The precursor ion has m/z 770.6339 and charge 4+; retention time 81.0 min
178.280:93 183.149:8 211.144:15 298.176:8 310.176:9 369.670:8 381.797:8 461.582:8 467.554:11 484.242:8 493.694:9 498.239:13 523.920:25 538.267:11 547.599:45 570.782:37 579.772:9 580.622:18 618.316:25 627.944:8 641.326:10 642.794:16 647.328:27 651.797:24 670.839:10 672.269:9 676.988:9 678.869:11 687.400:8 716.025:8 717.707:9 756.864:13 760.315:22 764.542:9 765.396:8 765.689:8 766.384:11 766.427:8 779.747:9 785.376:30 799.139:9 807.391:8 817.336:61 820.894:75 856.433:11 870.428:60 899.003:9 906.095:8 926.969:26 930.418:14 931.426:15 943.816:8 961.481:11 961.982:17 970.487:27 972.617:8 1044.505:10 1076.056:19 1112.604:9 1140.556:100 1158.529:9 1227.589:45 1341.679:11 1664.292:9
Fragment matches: 310.176: y2, 760.315: y6, 817.336: y7, 930.418: y8, 1140.556: y10, 570.782: y10^2, 1227.589: y11, 670.839: y12^2, 369.670: b7^2, 498.239: b10^2, 1158.529: b11, 579.772: b11^2, 651.797: b13^2, 756.864: b15^2, 785.376: b16^2, 523.920: b16^3, 820.894: b17^2, 547.599: b17^3, 870.428: b18^2, 580.622: b18^3, 926.969: b19^2, 618.316: b19^3, 970.487: b20^2, 647.328: b20^3, 642.794: b13-18^2, 766.384: prec-17^4, 183.149: PI-28 internal, 211.144: PI internal, 298.176: LSP internal, 931.426: y8 13C
What it could be:
1) HVGGHSYGSIYSGPIGAVLSPLLGGYDDYK, probable
Chemical formula: C141H207N35O43
Precursor error: -0.7 ppm
Intensity explained: 66%
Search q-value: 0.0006
Protein's organism: Bacillus subtilis
Measured neutral mass: 3078.506 Da

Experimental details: This sample is of Bacillus subtilis subsp. subtilis str. 168 origin. Cells crosslinked in suspension with DSSO, lysed; soluble proteome fractionated by protein SEC into pools; tryptic digestion; crosslinked peptides enriched by SCX and separated by peptide SEC; Orbitrap Fusion Lumos or Q Exactive HF LC-MS/MS. Sample details: strain: 168; material: cells, soluble proteome; treatment: in-cell crosslinking with DSSO; extract: crosslinked peptides enriched by cation exchange and size exclusion chromatography. Proteins were subjected to digestion with trypsin. Spectrometer: Orbitrap Fusion Lumos.